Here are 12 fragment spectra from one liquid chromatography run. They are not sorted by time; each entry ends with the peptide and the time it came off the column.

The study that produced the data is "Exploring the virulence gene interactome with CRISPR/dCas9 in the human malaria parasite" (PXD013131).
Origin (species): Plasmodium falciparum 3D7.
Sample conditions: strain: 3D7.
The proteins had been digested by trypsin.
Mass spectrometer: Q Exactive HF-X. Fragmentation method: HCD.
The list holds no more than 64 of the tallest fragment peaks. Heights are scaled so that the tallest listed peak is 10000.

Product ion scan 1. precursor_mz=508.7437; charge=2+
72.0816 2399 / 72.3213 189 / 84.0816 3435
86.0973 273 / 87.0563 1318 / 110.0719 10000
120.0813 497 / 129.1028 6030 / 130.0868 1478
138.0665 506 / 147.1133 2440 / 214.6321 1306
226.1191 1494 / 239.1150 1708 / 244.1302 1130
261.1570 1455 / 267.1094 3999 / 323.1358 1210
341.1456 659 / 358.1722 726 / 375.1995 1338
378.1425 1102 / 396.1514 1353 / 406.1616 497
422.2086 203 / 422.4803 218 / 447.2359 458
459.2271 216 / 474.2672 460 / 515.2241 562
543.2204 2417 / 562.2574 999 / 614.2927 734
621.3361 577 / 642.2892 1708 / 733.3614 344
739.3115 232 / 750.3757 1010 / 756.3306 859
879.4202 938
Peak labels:
72.0816  Imm-V
84.0816  Imm-K-NH3
87.0563  Imm-N
110.0719  Imm-H
120.0813  Imm-F
129.1028  y1-H2O
130.0868  y1-NH3
147.1133  y1
239.1150  a2
244.1302  y2-NH3
261.1570  y2
267.1094  b2
358.1722  y3-NH3
375.1995  y3
378.1425  b3-H2O
396.1514  b3
406.1616  internal-EEF
474.2672  y4
515.2241  a4
543.2204  b4
614.2927  a5
621.3361  y5
642.2892  b5
739.3115  b6-NH3
750.3757  y6
756.3306  b6
879.4202  y7
Assignment: HEEFVNNK (confidence 0.99)
Recorded at 19.0 min

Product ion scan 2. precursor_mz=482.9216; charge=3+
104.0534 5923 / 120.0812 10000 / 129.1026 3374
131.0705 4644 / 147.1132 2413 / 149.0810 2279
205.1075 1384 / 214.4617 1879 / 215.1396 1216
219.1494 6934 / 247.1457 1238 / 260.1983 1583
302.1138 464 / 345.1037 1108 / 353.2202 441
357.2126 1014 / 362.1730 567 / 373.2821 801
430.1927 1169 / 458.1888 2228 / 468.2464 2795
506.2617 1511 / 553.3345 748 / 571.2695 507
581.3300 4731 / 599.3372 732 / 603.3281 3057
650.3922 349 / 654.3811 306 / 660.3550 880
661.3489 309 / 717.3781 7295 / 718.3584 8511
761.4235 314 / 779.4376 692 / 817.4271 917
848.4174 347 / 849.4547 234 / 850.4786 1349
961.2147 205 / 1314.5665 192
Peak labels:
104.0534  Imm-M
129.1026  y1-H2O
147.1132  y1
215.1396  a2
260.1983  y2
345.1037  internal-GGDD
353.2202  b3-H2O
357.2126  internal-IKD
373.2821  y3
468.2464  b4-H2O
581.3300  b5-H2O
599.3372  b5
603.3281  y5
660.3550  y6
717.3781  y7
848.4174  y8
Assignment: EIKDLMGGDDLIK (confidence 0.99)
Recorded at 59.6 min

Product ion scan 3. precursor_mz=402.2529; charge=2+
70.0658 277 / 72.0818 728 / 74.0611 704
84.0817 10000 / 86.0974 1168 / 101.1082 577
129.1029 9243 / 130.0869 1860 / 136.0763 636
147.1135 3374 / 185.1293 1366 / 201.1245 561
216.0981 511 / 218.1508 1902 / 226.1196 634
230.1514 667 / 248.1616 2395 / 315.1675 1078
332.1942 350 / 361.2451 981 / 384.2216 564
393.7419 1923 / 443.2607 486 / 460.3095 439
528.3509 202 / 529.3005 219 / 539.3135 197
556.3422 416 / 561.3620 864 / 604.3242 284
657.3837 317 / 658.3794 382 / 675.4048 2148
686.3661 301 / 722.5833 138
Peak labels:
72.0818  Imm-V
74.0611  Imm-T
84.0817  Imm-K-NH3
86.0974  Imm-L/I
101.1082  a1
129.1029  y1-H2O
130.0869  y1-NH3
147.1135  y1
201.1245  internal-TV
216.0981  internal-NT
226.1196  b2-NH3
230.1514  y2-H2O
248.1616  y2
315.1675  internal-NTV
361.2451  y3
393.7419  precursor-NH3^2
443.2607  b4
460.3095  y4
528.3509  a5
539.3135  b5-NH3
556.3422  b5
561.3620  y5
657.3837  b6
658.3794  y6-NH3
675.4048  y6
Assignment: KNTVITK (confidence 0.99)
Recorded at 16.5 min

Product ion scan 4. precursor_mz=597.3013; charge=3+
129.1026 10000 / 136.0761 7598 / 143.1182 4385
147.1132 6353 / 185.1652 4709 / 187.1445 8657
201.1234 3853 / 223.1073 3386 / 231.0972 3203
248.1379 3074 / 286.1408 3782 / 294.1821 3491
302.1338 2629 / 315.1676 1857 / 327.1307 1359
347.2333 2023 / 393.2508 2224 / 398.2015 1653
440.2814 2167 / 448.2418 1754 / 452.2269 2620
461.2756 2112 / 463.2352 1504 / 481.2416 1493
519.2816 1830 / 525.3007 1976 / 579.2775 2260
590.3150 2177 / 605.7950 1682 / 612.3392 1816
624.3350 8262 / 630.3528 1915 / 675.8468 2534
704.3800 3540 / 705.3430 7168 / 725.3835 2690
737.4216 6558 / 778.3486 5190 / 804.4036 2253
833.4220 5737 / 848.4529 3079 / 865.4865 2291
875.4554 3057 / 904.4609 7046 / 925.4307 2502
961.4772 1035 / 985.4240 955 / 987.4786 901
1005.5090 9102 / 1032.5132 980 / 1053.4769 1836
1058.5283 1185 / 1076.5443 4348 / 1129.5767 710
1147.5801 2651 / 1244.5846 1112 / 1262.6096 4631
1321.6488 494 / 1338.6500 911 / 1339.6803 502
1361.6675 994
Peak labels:
129.1026  y1-H2O
136.0761  Imm-Y
147.1132  y1
315.1676  b3
327.1307  internal-PND
347.2333  y3
452.2269  b4
461.2756  y4
624.3350  y5
737.4216  y6
778.3486  b7
848.4529  y7-NH3
865.4865  y7
925.4307  b8
1053.4769  b9
1321.6488  y11-NH3
1338.6500  y11
Assignment: NSIHPNDFQIYNSLK (confidence 0.99)
Recorded at 53.5 min

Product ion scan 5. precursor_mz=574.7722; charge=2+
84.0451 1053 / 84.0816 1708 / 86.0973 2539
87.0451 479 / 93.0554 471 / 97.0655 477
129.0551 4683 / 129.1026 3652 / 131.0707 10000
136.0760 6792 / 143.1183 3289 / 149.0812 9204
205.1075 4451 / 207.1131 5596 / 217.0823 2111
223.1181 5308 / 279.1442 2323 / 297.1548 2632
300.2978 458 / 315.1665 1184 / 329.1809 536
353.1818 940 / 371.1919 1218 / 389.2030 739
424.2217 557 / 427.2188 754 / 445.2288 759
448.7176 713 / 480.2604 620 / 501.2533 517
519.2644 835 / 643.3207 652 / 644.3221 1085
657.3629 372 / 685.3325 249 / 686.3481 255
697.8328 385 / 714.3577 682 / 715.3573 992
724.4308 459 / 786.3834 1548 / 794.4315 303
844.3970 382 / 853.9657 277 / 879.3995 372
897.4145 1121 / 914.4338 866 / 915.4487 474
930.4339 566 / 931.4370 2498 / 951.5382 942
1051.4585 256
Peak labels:
84.0451  Imm-Q-NH3
84.0816  Imm-K-NH3
129.1026  y1-H2O
136.0760  Imm-Y
207.1131  a2
424.2217  y3
448.7176  y7-H2O^2
685.3325  y5
786.3834  y6
897.4145  y7-NH3
914.4338  y7
Assignment: AYQTNFNYK (confidence 0.98)
Recorded at 35.7 min

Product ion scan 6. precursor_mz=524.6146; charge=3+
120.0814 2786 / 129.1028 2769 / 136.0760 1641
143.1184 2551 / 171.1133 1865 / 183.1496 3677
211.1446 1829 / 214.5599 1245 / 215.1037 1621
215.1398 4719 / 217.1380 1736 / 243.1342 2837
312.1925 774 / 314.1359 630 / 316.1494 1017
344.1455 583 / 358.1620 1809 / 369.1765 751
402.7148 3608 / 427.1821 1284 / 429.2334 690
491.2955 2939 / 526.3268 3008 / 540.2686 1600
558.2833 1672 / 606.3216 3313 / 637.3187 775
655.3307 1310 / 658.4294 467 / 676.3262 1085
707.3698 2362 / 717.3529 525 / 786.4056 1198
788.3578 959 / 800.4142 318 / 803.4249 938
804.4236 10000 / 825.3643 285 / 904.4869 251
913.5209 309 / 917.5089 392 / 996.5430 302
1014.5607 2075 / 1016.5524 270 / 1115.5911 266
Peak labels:
129.1028  y1-H2O
183.1496  internal-PI-CO
211.1446  internal-PI
215.1037  internal-DV
215.1398  a2
243.1342  b2
312.1925  internal-TPI
314.1359  internal-PTD
316.1494  internal-DVT
344.1455  internal-EDV
358.1620  b3
402.7148  y7^2
491.2955  y4
540.2686  b5-H2O
558.2833  b5
606.3216  y5
637.3187  b6-H2O
655.3307  b6
707.3698  y6
786.4056  y7-H2O
804.4236  y7
917.5089  y8
996.5430  y9-H2O
1014.5607  y9
Assignment: IEDVTPIPTDSTRK (confidence 0.99)
Recorded at 40.5 min

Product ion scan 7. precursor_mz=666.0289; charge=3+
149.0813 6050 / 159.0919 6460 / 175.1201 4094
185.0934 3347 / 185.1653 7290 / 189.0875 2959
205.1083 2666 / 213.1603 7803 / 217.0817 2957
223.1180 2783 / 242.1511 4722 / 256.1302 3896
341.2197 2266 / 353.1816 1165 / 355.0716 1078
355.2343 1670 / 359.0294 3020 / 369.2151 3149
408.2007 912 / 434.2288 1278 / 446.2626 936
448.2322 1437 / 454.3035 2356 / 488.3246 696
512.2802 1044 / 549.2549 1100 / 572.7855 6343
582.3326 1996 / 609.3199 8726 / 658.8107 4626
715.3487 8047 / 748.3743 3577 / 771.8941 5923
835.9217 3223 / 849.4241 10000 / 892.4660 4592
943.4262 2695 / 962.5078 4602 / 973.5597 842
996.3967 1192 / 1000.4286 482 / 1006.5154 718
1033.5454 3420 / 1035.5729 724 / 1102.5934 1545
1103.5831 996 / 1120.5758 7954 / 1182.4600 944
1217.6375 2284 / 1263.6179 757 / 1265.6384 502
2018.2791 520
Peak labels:
175.1201  y1
185.1653  a2
213.1603  b2
355.2343  internal-LLQ
454.3035  b4
572.7855  y9^2
658.8107  y11^2
715.3487  y12^2
771.8941  y13^2
835.9217  y14^2
892.4660  y15^2
Assignment: VLLQILGDGYINDNHRR (confidence 0.99)
Likely interfering peptide: IPSALTNSVSWR (2+, m/z 665.86): b4 369.2151, y3 448.2322, y6 748.3743, y7 849.4241, y8 962.5078, y9 1033.5454, y10 1120.5758, y11 1217.6375
Recorded at 58.8 min

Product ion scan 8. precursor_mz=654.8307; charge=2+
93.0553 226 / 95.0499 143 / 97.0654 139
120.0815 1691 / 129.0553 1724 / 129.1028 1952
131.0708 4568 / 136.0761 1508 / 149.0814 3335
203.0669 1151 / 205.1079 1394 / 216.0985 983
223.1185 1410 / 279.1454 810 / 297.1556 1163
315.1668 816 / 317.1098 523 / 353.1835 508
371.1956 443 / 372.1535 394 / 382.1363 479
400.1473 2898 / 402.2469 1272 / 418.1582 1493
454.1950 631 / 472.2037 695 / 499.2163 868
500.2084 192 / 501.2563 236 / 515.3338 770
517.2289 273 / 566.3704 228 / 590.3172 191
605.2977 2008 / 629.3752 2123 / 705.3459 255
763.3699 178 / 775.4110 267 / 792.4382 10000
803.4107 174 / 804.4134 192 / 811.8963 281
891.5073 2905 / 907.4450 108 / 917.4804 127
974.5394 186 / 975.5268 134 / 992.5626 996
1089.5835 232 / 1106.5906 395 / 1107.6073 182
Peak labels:
136.0761  Imm-Y
203.0669  b2
216.0985  internal-NT
297.1556  internal-NTV-H2O
315.1668  internal-NTV
317.1098  b3
400.1473  b4-H2O
402.2469  y3
418.1582  b4
499.2163  b5-H2O
515.3338  y4
517.2289  b5
629.3752  y5
775.4110  y6-NH3
792.4382  y6
891.5073  y7
974.5394  y8-H2O
975.5268  y8-NH3
992.5626  y8
1106.5906  y9
Assignment: SDNTVYNINIR (confidence 0.99)
Recorded at 50.5 min

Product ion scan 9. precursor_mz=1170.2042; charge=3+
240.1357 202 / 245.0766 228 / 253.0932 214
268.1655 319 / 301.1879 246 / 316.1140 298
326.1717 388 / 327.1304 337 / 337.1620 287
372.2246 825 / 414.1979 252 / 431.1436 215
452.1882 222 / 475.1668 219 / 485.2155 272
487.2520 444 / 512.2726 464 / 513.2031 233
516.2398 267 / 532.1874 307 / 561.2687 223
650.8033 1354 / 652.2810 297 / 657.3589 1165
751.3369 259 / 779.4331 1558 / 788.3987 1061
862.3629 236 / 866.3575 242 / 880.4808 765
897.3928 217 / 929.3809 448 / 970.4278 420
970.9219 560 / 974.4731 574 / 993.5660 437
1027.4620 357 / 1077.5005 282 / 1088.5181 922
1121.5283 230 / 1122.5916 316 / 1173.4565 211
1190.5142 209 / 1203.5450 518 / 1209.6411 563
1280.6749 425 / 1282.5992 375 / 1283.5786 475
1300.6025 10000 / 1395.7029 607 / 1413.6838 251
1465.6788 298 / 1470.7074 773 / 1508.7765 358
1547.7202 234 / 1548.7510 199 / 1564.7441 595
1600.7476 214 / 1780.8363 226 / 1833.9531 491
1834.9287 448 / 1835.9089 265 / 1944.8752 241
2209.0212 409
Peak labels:
245.0766  internal-DE
268.1655  internal-GIP
301.1879  y3
316.1140  internal-EEG
326.1717  internal-IPD
327.1304  internal-PDN
372.2246  y4
414.1979  b4
431.1436  internal-DEEG
475.1668  internal-TDEE
487.2520  y5
561.2687  b5
650.8033  y12^2
657.3589  y7
788.3987  y8
974.4731  y9
1088.5181  y10
1190.5142  b11
1203.5450  y11
1282.5992  y12-H2O
1283.5786  y12-NH3
1300.6025  y12
1413.6838  y13
1465.6788  b13
1470.7074  y14
1547.7202  b14-NH3
1564.7441  b14
1780.8363  b16
1944.8752  y18
2209.0212  b20
Assignment: IADNFDNNANTKFVTDEEGIPDNWMGLDAGPK (confidence 0.99)
Recorded at 82.3 min

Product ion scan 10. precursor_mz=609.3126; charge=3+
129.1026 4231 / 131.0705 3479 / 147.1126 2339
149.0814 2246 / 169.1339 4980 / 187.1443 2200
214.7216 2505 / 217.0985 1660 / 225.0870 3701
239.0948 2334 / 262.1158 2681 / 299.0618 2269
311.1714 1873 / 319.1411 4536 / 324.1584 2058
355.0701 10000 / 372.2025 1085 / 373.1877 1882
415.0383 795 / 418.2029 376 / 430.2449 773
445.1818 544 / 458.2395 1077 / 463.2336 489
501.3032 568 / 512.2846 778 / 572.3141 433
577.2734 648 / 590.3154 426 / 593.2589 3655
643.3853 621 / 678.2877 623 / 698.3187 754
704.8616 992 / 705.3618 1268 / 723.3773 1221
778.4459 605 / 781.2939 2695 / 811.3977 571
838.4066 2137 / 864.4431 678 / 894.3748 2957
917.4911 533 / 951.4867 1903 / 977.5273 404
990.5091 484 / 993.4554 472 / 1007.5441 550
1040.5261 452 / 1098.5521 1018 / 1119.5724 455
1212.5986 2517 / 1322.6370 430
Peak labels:
129.1026  y1-H2O
147.1126  y1
262.1158  b2
311.1714  internal-PVN
319.1411  b3
418.2029  b4
458.2395  internal-PVNF
512.2846  y4
704.8616  y12^2
705.3618  y6-H2O
723.3773  y6
838.4066  y7
951.4867  y8
1098.5521  y9
1212.5986  y10
Assignment: FNGVPVNFLDNPHIDK (confidence 0.99)
Recorded at 66.6 min

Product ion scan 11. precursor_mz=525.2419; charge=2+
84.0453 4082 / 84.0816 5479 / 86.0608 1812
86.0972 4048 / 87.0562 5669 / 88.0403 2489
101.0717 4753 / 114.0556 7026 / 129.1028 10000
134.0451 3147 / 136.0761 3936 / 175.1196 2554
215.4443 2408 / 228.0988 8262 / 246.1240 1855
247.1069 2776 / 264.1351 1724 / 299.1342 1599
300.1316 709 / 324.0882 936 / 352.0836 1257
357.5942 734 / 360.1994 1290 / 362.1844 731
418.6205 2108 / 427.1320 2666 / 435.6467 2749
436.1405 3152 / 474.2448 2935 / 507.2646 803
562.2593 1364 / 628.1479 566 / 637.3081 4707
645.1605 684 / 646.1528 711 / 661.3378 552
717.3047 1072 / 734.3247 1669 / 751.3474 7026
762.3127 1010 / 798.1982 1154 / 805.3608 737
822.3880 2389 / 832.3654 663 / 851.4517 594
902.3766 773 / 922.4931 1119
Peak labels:
86.0608  a1
87.0562  Imm-N
114.0556  b1
136.0761  Imm-Y
175.1196  y1
228.0988  b2
299.1342  b3
300.1316  internal-NAN
360.1994  y3
474.2448  y4
637.3081  y5
734.3247  y6-NH3
751.3474  y6
805.3608  y7-NH3
822.3880  y7
Assignment: [Acetyl]-ANANYNNAR (confidence 0.99)
Recorded at 27.3 min

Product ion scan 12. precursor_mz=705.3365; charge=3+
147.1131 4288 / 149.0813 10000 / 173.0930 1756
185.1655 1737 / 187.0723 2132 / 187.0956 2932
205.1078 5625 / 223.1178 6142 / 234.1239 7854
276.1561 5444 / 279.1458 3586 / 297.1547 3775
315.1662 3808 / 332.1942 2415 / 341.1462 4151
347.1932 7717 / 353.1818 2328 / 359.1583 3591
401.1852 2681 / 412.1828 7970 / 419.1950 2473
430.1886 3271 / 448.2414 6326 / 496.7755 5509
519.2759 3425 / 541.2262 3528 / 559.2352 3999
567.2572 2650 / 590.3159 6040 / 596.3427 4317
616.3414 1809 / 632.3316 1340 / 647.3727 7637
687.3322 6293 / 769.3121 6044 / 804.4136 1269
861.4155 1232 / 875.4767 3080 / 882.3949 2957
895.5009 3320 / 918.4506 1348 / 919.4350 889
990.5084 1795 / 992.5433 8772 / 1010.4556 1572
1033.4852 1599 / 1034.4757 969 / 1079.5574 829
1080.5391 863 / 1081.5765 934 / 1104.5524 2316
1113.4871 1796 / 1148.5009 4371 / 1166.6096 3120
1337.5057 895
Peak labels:
147.1131  y1
315.1662  y3-NH3
332.1942  y3
567.2572  b5
647.3727  y6
769.3121  b7
875.4767  y8
882.3949  b8
990.5084  y9
1010.4556  b9
1104.5524  y10
Assignment: SNHEVSDLQNDDITTIQGK (confidence 0.99)
Recorded at 44.1 min